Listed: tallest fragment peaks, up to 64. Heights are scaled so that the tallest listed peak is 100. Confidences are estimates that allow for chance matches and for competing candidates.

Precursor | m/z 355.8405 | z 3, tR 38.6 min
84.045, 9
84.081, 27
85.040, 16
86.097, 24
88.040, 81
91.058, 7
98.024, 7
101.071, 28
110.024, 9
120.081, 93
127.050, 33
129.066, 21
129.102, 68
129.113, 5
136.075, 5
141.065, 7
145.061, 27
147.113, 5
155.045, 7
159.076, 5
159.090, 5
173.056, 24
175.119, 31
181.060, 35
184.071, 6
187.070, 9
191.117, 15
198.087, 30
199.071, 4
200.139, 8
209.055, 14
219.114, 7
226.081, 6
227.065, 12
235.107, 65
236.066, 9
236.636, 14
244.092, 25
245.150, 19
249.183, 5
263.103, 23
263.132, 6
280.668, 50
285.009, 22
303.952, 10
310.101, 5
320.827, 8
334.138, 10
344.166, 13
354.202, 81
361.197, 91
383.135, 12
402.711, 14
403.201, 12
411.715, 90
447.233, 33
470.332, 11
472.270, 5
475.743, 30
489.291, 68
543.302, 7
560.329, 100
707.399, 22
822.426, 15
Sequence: DGADFAKWR
Confidence: 0.99
Mods: none
Elemental formula: C48H68N14O14
Theoretical neutral mass: 1064.5039 Da
Precursor mass error: -4.0 ppm
Measured neutral mass: 1064.500 Da
Residues the ladder does not order: none
Ions assigned: 84.081 is immonium K-NH3, 88.040 is a1+, 101.071 is internal GA-CO, 120.081 is immonium F, 129.066 is internal GA, 129.113 is immonium R, 145.061 is a2+, 155.045 is b2-H2O+, 159.076 is internal AD-CO, 159.090 is immonium W, 173.056 is b2+, 175.119 is y1+, 187.070 is internal AD, 191.117 is internal FA-CO, 200.139 is internal AK, 219.114 is internal FA, 226.081 is b3-H2O+, 235.107 is internal DF-CO, 236.636 is y3-NH3++, 244.092 is b3+, 245.150 is y3++, 263.103 is internal DF, 280.668 is y4++, 334.138 is internal ADF, 354.202 is y5++, 361.197 is y2+, 402.711 is y6-H2O++, 403.201 is y6-NH3++, 411.715 is y6++, 447.233 is y7++, 472.270 is y3-NH3+, 475.743 is y8++, 489.291 is y3+, 543.302 is y4-NH3+, 560.329 is y4+, 707.399 is y5+, 822.426 is y6+

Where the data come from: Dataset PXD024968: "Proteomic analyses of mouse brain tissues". In terms of species, the sample is from Mus musculus. Digestion was done with trypsin. Tandem mass spectra were obtained on Q Exactive HF by means of HCD fragmentation.